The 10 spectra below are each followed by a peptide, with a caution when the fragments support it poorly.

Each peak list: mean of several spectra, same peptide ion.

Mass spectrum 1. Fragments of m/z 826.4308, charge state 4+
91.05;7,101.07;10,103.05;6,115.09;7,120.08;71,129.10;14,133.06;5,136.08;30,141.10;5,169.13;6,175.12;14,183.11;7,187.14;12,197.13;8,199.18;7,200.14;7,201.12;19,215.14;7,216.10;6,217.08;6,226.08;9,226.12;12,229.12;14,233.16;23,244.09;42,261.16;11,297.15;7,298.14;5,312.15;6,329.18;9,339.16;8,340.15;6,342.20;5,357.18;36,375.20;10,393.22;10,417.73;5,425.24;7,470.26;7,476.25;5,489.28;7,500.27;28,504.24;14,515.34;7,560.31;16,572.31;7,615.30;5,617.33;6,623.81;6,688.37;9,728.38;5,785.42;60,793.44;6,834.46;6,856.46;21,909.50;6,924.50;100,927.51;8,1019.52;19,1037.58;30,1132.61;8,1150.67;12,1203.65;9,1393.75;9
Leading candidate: TLNLQDYGIAAGN[Deamidated]SANLIILPAEN[Deamidated]GFDALRR (prob. 0.25); or TLNLQDYGIAAGNSAN[Deamidated]LIILPAEN[Deamidated]GFDALRR (prob. 0.25); or TLN[Deamidated]LQDYGIAAGNSANLIILPAEN[Deamidated]GFDALRR (prob. 0.10)
The site of the modification is ambiguous.
Ion assignments, taking the likeliest candidate: 101.07 [imm Q], 120.08 [imm F], 136.08 [imm Y], 175.12 [y1], 187.14 [a2], 197.13 [b2-H2O], 215.14 [b2], 244.09 [internal AGN[Deamidated]], 298.14 [internal PAE], 312.15 [b3-NH3], 329.18 [b3], 357.18 [internal LQD], 417.73 [y7(2+)], 425.24 [b4-NH3], 515.34 [y4], 615.30 [y11-NH3(2+)], 623.81 [y11(2+)], 728.38 [y13-NH3(2+)], 793.44 [y14(2+)], 834.46 [y7]

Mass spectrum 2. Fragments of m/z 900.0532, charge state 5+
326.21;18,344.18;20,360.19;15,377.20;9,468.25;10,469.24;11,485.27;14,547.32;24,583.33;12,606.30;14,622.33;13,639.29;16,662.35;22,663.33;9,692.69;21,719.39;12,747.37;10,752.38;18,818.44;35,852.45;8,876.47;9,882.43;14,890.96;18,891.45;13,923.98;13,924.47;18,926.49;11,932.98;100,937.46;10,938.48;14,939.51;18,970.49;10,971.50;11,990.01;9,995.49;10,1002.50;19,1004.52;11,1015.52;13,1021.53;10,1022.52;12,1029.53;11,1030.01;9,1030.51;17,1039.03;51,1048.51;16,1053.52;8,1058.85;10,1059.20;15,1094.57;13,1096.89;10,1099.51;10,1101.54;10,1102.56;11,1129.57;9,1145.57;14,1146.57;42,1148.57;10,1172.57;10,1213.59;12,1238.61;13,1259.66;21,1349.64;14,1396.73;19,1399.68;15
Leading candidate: SVANLFDLTTFISSVDRDYLYPNPGSNIHIVNN[Deamidated]GVDTSALR (prob. 0.80); or SVANLFDLTTFISSVDRDYLYPNPGSNIHIVN[Deamidated]NGVDTSALR (prob. 0.10)
The site of the modification is ambiguous.
Ion assignments, taking the likeliest candidate: 468.25 [b5-NH3], 469.24 [internal PGSNI], 485.27 [b5], 547.32 [y5], 606.30 [internal PGSNIH], 622.33 [y18(3+)], 662.35 [y6], 692.69 [y20(3+)], 747.37 [b7], 818.44 [y8], 923.98 [y18-H2O(2+)], 924.47 [y18-NH3(2+)], 932.98 [y18(2+)], 990.01 [y19(2+)], 1030.01 [y20-NH3(2+)], 1030.51 [y20-NH3(2+) isotope], 1058.85 [y29(3+)], 1129.57 [b20(2+)], 1145.57 [y31(3+)], 1146.57 [y11], 1259.66 [y12], 1396.73 [y13]

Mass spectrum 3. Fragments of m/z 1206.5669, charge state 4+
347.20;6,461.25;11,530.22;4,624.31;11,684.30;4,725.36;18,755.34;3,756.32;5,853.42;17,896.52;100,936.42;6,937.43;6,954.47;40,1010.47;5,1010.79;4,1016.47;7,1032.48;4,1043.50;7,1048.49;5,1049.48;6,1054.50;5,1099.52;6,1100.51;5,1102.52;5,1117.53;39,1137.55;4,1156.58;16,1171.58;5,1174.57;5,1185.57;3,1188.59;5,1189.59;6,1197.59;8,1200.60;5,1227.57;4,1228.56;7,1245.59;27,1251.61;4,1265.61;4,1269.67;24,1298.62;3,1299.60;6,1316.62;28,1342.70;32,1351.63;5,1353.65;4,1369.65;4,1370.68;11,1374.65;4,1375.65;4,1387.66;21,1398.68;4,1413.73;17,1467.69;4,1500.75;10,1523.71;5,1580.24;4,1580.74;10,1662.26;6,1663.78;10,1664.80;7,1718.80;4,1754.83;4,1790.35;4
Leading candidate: TDAQNTAAYIGN[Deamidated]GDRAETYTGGLKYDANNIYLAAQYTQTYNATR (prob. 0.75); or TDAQNTAAYIGNGDRAETYTGGLKYDAN[Deamidated]NIYLAAQYTQTYNATR (prob. 0.05); or TDAQNTAAYIGNGDRAETYTGGLKYDANN[Deamidated]IYLAAQYTQTYNATR (prob. 0.05)
The site of the modification is ambiguous.
From protein: Outer membrane porin C (ompC, P06996)
Species: Escherichia coli
Ion assignments, taking the likeliest candidate: 347.20 [y3], 461.25 [y4], 530.22 [b5], 624.31 [y5], 684.30 [b7-H2O], 725.36 [y6], 755.34 [b8-H2O], 756.32 [b8-NH3], 853.42 [y7], 936.42 [b9], 937.43 [b9 isotope], 954.47 [y8], 1016.47 [b29(3+)], 1032.48 [b10-NH3], 1049.48 [b10], 1099.52 [y9-H2O], 1100.51 [y9-NH3], 1117.53 [y9], 1227.57 [y10-H2O], 1228.56 [y10-NH3], 1245.59 [y10], 1298.62 [y11-H2O], 1299.60 [y11-NH3], 1316.62 [y11], 1369.65 [y12-H2O], 1387.66 [y12], 1500.75 [y13], 1662.26 [b31(2+)], 1718.80 [b32(2+)]

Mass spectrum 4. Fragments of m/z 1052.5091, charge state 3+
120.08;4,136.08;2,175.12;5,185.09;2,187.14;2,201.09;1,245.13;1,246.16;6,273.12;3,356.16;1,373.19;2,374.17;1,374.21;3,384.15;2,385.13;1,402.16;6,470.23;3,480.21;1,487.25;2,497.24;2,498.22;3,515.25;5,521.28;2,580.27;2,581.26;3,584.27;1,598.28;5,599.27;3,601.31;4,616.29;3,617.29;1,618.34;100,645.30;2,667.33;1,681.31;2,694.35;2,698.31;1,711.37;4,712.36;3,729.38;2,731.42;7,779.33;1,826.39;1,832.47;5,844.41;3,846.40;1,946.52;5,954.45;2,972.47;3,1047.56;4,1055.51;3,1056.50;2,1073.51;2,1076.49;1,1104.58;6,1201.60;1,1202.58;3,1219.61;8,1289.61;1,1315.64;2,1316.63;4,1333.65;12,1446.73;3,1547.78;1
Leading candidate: TGNELTLDGATFSAETTLNN[Deamidated]GTNTIPFQAR (prob. 0.95)
Modifications: deamidation on N20
Chemical formula: C134H211N37O51
Ion assignments: 120.08 [imm F], 175.12 [y1], 201.09 [internal AE], 245.13 [a3], 246.16 [y2], 273.12 [b3], 373.19 [internal PFQ], 374.17 [a4], 374.21 [y3], 384.15 [b4-H2O], 385.13 [b4-NH3], 402.16 [b4], 487.25 [a5], 497.24 [b5-H2O], 498.22 [b5-NH3], 515.25 [b5], 521.28 [y4], 598.28 [b6-H2O], 599.27 [b6-NH3], 601.31 [y5-NH3], 616.29 [b6], 617.29 [b6 isotope], 618.34 [y5], 667.33 [y12(2+)], 711.37 [b7-H2O], 712.36 [b7-H2O isotope], 729.38 [b7], 731.42 [y6], 826.39 [b8-H2O], 832.47 [y7], 844.41 [b8], 946.52 [y8], 954.45 [b10-H2O], 972.47 [b10], 1047.56 [y9], 1055.51 [b11-H2O], 1056.50 [b11-NH3], 1073.51 [b11], 1104.58 [y10], 1201.60 [y11-H2O], 1202.58 [b12-H2O], 1219.61 [y11], 1289.61 [b13-H2O], 1315.64 [y12-H2O], 1316.63 [y12-NH3], 1333.65 [y12], 1446.73 [y13], 1547.78 [y14]

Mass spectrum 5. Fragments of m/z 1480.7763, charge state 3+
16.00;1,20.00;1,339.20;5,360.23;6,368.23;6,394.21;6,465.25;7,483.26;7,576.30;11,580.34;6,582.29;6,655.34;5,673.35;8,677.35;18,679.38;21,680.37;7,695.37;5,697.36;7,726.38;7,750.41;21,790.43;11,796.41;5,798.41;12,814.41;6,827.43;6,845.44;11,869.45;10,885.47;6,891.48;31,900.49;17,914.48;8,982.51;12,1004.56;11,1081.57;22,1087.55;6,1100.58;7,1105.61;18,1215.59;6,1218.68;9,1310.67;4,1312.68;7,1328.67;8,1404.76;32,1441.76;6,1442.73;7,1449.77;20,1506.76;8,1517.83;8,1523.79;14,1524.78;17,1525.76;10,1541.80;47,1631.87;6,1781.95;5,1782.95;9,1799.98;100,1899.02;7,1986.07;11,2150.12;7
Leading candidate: TQTTQLATGGQQLN[Deamidated]VPGISGPVAAYSVPANIGELTLTLTSEVNK (prob. 0.90)
Modifications: deamidation on N14
Chemical formula: C193H319N51O68
From protein: Maltose operon periplasmic protein (malM, P03841)
Species: Escherichia coli
Ion assignments: 339.20 [internal PVAA], 360.23 [y3], 576.30 [y5], 582.29 [internal PANIGE], 655.34 [b6-H2O], 673.35 [b6], 677.35 [y6], 726.38 [b7-H2O], 750.41 [y14-H2O(2+)], 790.43 [y7], 827.43 [b8-H2O], 845.44 [b8], 891.48 [y8], 900.49 [y17(2+)], 1004.56 [y9], 1087.55 [b11], 1105.61 [y10], 1215.59 [b12], 1218.68 [y11], 1310.67 [b13-H2O], 1328.67 [b13], 1404.76 [y13], 1449.77 [y29(2+)], 1517.83 [y14], 1524.78 [b15-H2O], 1525.76 [b15-NH3], 1631.87 [y15], 1781.95 [y17-H2O], 1782.95 [y17-NH3], 1799.98 [y17], 1899.02 [y18], 1986.07 [y19], 2150.12 [b22]

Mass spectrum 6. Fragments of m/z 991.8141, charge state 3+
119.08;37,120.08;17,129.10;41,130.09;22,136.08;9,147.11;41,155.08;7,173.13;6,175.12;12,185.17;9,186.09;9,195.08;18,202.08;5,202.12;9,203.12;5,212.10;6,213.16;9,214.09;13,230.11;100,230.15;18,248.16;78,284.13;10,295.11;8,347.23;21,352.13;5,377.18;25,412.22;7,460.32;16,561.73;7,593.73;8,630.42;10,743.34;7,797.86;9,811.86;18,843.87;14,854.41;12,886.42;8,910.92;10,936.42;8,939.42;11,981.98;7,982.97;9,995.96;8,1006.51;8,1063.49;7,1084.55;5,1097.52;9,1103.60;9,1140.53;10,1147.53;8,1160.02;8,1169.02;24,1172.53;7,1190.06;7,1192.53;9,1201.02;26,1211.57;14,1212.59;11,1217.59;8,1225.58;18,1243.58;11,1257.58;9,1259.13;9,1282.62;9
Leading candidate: TQFM[Oxidation]GPEGVANVSLSNIAGESAEGLLVTK + a potassium ion in place of a proton (+37.956 Da) (site open) (prob. 0.90)
From protein: Leu/Ile/Val-binding protein (livJ, P0AD96)
Species: Escherichia coli
Ion assignments: 120.08 [imm F], 129.10 [y1-H2O], 130.09 [y1-NH3], 147.11 [y1], 155.08 [internal GP], 185.17 [internal LV-CO], 186.09 [internal AN], 202.08 [internal SN], 202.12 [a2], 212.10 [b2-H2O], 213.16 [internal LV], 230.11 [b2], 230.15 [y2-H2O], 248.16 [y2], 295.11 [internal FM[Oxidation]], 347.23 [y3], 352.13 [internal FM[Oxidation]G], 377.18 [b3], 460.32 [y4], 630.42 [y6], 1103.60 [y11]

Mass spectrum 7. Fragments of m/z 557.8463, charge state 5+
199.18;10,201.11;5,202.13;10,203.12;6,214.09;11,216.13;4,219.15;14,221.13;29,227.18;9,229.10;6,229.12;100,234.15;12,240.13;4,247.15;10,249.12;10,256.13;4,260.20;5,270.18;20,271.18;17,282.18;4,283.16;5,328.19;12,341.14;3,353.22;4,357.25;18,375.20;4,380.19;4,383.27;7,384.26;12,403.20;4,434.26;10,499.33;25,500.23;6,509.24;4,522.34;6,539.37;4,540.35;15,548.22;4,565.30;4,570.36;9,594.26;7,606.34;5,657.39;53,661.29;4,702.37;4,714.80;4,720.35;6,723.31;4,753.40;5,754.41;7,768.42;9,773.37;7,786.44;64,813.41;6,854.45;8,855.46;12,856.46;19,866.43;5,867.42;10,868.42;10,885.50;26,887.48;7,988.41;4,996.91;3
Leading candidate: TATFM[Oxidation]PKPMFGDNGSGMHC[Carbamidomethyl]HMSLSK (prob. 0.60); or TATFMPKPM[Oxidation]FGDNGSGMHC[Carbamidomethyl]HMSLSK (prob. 0.30)
The site of the modification is ambiguous.
From protein: Glutamine synthetase (glnA, P0A9C5)
Species: Escherichia coli
Ion assignments, taking the likeliest candidate: 216.13 [y2-H2O], 234.15 [y2], 256.13 [b3-H2O], 283.16 [y5(2+)], 403.20 [b4-H2O], 434.26 [y4], 500.23 [y8(2+)], 565.30 [y5], 594.26 [y10(2+)], 702.37 [y6], 714.80 [y13-NH3(2+)], 723.31 [y13(2+)], 988.41 [y18-NH3(2+)], 996.91 [y18(2+)]

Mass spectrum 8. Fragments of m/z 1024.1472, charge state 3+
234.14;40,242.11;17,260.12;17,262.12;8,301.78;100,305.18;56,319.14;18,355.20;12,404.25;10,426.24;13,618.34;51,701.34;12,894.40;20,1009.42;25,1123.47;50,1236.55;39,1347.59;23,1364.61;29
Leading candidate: TASLAQEGATSSAVGFN[Deamidated]IQLNDC[Carbamidomethyl]DTNVASK (prob. 0.90)
Modifications: deamidation on N17 and carbamidomethylation on C23
Chemical formula: C126H204N36O51S
From protein: Type-1 fimbrial protein, A chain (fimA, P04128)
Species: Escherichia coli
Ion assignments: 234.14 [y2], 242.11 [b3-H2O], 260.12 [b3], 305.18 [y3], 355.20 [b4-H2O], 404.25 [y4], 426.24 [b5-H2O], 701.34 [b7], 894.40 [y8], 1009.42 [y9], 1123.47 [y10], 1236.55 [y11], 1347.59 [y12-NH3], 1364.61 [y12]

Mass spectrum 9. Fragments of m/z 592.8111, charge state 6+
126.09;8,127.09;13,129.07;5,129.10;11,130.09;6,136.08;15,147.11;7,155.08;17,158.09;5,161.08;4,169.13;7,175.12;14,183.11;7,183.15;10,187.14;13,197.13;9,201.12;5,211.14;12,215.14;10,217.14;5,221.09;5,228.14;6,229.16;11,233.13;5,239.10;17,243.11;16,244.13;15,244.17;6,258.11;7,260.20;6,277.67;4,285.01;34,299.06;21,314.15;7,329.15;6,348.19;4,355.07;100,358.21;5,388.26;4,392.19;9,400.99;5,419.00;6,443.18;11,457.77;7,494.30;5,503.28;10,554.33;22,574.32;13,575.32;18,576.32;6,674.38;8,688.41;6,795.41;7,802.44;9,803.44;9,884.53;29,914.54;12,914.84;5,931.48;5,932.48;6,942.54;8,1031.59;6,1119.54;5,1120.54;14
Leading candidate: TIATEN[Deamidated]APAAIGPYVQGVDLGN[Deamidated]MIITSGQIPVNPK (prob. 0.60)
Ion assignments: 129.10 [y1-H2O], 130.09 [y1-NH3], 136.08 [imm Y], 147.11 [y1], 187.14 [a2], 197.13 [b2-H2O], 215.14 [b2], 244.17 [y2], 277.67 [y5(2+)], 358.21 [y3], 554.33 [y5]

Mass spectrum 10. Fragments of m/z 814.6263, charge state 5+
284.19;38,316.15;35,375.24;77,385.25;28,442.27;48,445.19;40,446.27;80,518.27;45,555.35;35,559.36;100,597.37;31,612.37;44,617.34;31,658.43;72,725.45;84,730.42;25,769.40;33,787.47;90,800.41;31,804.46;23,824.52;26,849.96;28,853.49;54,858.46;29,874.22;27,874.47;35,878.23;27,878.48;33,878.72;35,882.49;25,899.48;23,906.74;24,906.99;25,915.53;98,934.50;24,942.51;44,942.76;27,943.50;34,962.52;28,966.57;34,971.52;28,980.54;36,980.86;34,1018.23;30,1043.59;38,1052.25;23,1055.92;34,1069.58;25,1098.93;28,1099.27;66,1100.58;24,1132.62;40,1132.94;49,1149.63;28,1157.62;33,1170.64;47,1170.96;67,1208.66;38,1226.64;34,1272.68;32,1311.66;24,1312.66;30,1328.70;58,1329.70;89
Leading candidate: SVEELN[Deamidated]TELLN[Deamidated]LLREQFNLRM[Oxidation]QAASGQLQQSHLLK (prob. 0.55); or SVEELNTELLN[Deamidated]LLREQFN[Deamidated]LRM[Oxidation]QAASGQLQQSHLLK (prob. 0.15); or SVEELN[Deamidated]TELLNLLREQFN[Deamidated]LRM[Oxidation]QAASGQLQQSHLLK (prob. 0.15)
The site of the modification is ambiguous.
From protein: Large ribosomal subunit protein uL29 (rpmC, P0A7M6)
Species: Escherichia coli
Ion assignments, taking the likeliest candidate: 316.15 [b3], 445.19 [b4], 597.37 [y5], 725.45 [y6], 853.49 [y7], 878.48 [b15(2+)], 942.51 [b16(2+)], 966.57 [y8], 980.86 [y25(3+)], 1099.27 [y28(3+)], 1132.94 [y29(3+)], 1157.62 [y20(2+)], 1272.68 [b21-NH3(2+)]

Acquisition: The biological source of the sample is Escherichia coli. Fragmented by HCD.